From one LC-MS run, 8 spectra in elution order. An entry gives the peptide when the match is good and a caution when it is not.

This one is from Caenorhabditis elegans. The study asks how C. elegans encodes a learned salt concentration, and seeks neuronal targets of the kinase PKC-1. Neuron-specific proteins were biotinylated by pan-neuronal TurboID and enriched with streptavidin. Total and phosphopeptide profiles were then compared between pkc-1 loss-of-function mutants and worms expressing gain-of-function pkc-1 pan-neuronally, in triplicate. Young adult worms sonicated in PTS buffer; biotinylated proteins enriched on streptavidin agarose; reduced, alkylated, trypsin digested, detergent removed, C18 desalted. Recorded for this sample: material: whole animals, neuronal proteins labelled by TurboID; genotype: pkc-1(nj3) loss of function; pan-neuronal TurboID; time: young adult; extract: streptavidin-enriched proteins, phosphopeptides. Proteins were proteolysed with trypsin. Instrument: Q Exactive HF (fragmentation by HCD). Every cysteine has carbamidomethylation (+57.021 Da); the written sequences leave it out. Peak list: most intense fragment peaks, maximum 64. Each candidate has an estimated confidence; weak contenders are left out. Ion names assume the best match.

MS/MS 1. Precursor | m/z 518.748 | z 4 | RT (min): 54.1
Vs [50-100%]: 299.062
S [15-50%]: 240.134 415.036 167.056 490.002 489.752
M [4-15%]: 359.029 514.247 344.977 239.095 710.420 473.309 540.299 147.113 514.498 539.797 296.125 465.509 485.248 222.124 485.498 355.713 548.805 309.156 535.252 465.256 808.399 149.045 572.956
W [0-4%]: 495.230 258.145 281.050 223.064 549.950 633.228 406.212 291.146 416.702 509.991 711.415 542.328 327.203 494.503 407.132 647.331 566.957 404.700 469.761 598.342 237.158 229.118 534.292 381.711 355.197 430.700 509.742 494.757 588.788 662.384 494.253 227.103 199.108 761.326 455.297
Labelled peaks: y1 +K = 147.11, y4 +PTK = 473.31, y4^2 = 237.16, b2 +KE = 258.15, b3 +P = 355.20, y4-H2O = 455.30, y5-H3PO4 = 542.33, b2-H2O = 240.13, a3 = 327.20, precursor-H3PO4^4 = 494.25, precursor-H2O^4 = 514.25, precursor-H3PO4^4 isotope = 494.50, precursor-H3PO4^4 2nd isotope = 494.76, precursor-H2O^4 isotope = 514.50
Best candidate: KEPSTSVKPVS[Phospho]DPS[Phospho]PTKK - 35%; else KEPS[Phospho]TSVKPVSDPS[Phospho]PTKK - 20%; else KEPSTS[Phospho]VKPVSDPS[Phospho]PTKK - 15%; else KEPST[Phospho]SVKPVSDPS[Phospho]PTKK - 10%; else another sequence or form - 20%
The peaks do not settle the modification site.
Species: Caenorhabditis elegans

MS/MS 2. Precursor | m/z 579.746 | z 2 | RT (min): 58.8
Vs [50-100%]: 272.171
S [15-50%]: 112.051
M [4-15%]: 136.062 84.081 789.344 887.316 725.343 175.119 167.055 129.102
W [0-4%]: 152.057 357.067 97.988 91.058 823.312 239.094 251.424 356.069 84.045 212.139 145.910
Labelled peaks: y1 +R = 175.12, y2 +P = 272.17, b7 = 887.32, b2-CH4SO = 212.14, b7-H3PO4 = 789.34, imm. K-NH3 = 84.08
Best candidate: KM[Oxidation]S[Phospho]ITDDPR - 55%; else KM[Oxidation]SIT[Phospho]DDPR - 35%
The peaks do not settle the modification site.
Species: Caenorhabditis elegans

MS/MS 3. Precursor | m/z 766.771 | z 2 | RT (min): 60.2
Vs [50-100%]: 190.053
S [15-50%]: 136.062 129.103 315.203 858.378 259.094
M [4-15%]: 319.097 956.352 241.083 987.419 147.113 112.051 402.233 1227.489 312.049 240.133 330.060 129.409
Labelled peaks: y1 +K = 147.11, y3 +PA = 315.20, y4 +S = 402.23, y8 = 956.35, b1 +[Acetyl]-M[Oxidation] = 190.05, b2 +E = 319.10, y1-H2O = 129.10, y8-H3PO4 = 858.38, y9-H3PO4 = 987.42, internal EE-H2O = 241.08, internal EE = 259.09
Best candidate: [Acetyl]-M[Oxidation]EEET[Phospho]DEESPAK - 60%; else [Acetyl]-M[Oxidation]EEETDEES[Phospho]PAK - 40%
The peaks do not settle the modification site.
Species: Caenorhabditis elegans

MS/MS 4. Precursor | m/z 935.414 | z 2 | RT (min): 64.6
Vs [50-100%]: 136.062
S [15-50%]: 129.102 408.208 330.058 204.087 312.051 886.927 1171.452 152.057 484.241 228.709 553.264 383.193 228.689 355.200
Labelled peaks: y4 = 408.21, y11 = 1171.45, b4 = 383.19, b5 +T = 484.24, y1-H2O = 129.10, b6-H2O = 553.26, a4 = 355.20
Best candidate: [Gln->pyro-Glu]-QSAITSKPGETS[Phospho]PDSSSK - 45%; else [Gln->pyro-Glu]-QSAITSKPGET[Phospho]SPDSSSK - 10%; else [Gln->pyro-Glu]-QSAITS[Phospho]KPGETSPDSSSK - 5%; else another sequence or form - 40%
The peaks do not settle the modification site.

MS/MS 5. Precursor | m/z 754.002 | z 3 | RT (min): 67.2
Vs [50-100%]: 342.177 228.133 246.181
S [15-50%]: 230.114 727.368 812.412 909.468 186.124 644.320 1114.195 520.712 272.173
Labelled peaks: y2 +VK = 246.18, b2 +LN = 228.13, b3 +N = 342.18, y14-H3PO4^2 = 727.37
Best candidate: LNNVST[Phospho]PSGSLHTSES[Phospho]KDVK - 10%; else LNNVST[Phospho]PSGSLHTS[Phospho]ESKDVK - 10%; else LNNVST[Phospho]PS[Phospho]GSLHTSESKDVK - 10%; else LNNVST[Phospho]PSGS[Phospho]LHTSESKDVK - 5%; else another sequence or form - 65%
The peaks do not settle the modification site.

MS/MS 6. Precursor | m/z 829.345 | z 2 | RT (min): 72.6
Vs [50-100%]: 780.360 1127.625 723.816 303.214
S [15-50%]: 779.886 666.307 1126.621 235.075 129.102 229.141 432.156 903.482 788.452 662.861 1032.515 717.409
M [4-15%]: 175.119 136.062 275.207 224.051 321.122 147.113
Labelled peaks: y1 +K = 147.11, y2 +K = 275.21, y6 = 717.41, y7 +A = 788.45, y8 +D = 903.48, y9 +E = 1032.52, y1-H2O = 129.10, y12-H3PO4^2 = 666.31, y13-H3PO4^2 = 723.82, precursor-H3PO4^2 = 780.36
Best candidate: IDS[Phospho]DDEDALEEAKK - 99%
Formula: C64H105N16O33P
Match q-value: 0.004
Species: Caenorhabditis elegans

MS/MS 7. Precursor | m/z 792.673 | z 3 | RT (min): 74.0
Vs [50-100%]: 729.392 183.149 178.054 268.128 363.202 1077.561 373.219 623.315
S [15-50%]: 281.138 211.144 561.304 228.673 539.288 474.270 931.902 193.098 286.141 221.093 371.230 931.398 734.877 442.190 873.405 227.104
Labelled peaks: y3 +PTR = 373.22, y4 +T = 474.27, y5 +S = 561.30, y7 +PA = 729.39, b3 +TSP = 286.14, b3-H2O = 268.13
Best candidate: TSPIPEGGTSS[Phospho]PTSTS[Phospho]PASTPTR - 15%; else TSPIPEGGTSSPTS[Phospho]TS[Phospho]PASTPTR - 10%; else TSPIPEGGTSS[Phospho]PTS[Phospho]TSPASTPTR - 5%; else another sequence or form - 70%
The peaks do not settle the modification site.

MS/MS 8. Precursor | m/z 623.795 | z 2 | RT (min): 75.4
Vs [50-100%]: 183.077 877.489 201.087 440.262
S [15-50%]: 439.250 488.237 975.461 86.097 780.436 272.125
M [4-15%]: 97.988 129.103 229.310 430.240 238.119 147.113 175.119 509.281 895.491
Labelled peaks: y1 +R = 175.12, y4 +PPA = 440.26, y9 = 975.46, y9^2 = 488.24, b2 +[Acetyl]-SA = 201.09, b3 +A = 272.13, y5-H3PO4 = 509.28, y8-H3PO4 = 780.44, y9-H3PO4 = 877.49, y9-H3PO4^2 = 439.25, b2-H2O = 183.08, imm. L/I = 86.10
Best candidate: [Acetyl]-SAAPGTIS[Phospho]PPAR - 95%
Formula: C50H84N15O20P
Species: Caenorhabditis elegans